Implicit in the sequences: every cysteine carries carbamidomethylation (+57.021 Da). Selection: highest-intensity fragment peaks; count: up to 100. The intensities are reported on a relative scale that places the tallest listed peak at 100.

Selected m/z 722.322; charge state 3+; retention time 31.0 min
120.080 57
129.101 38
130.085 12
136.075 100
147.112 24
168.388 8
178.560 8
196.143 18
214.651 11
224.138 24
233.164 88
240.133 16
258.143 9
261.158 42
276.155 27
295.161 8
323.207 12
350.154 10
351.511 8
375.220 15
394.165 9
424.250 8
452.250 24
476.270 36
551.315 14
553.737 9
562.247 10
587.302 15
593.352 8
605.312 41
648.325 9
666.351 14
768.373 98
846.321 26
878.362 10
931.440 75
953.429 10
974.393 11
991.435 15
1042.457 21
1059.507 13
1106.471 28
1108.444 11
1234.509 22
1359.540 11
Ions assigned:
136.075: imm(Y)
768.373: y6
233.164: a2
931.440: y7
120.080: imm(F)
261.158: b2
605.312: y5
129.101: y1-H2O
476.270: y4
1106.471: b9
276.155: y2
147.112: y1
1234.509: b10
1042.457: y8-NH3
587.302: y5-H2O
991.435: b8
375.220: y3
1059.507: y8
130.085: y1-NH3
974.393: b8-NH3
258.143: y2-H2O
553.737: b9(2+)
Match: LFEKDENDDQYYETVEK, 0.99
Elemental formula: C95H137N21O37
Theoretical neutral mass: 2163.9484 Da
Intensity explained: 73%
Bonds covered: 10 of 16
Species: Caenorhabditis elegans
Order not fixed by the main ion series: L1-F2, E3-D8

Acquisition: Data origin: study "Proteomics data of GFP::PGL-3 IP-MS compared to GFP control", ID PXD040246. The material is from Caenorhabditis elegans. Sample conditions: material: embryos; treatment: heat stress (26 °C); extract: GFP-Trap immunoprecipitation. Proteins were cut into peptides with trypsin. Acquisition details: instrument Orbitrap Exploris 480, fragmentation HCD.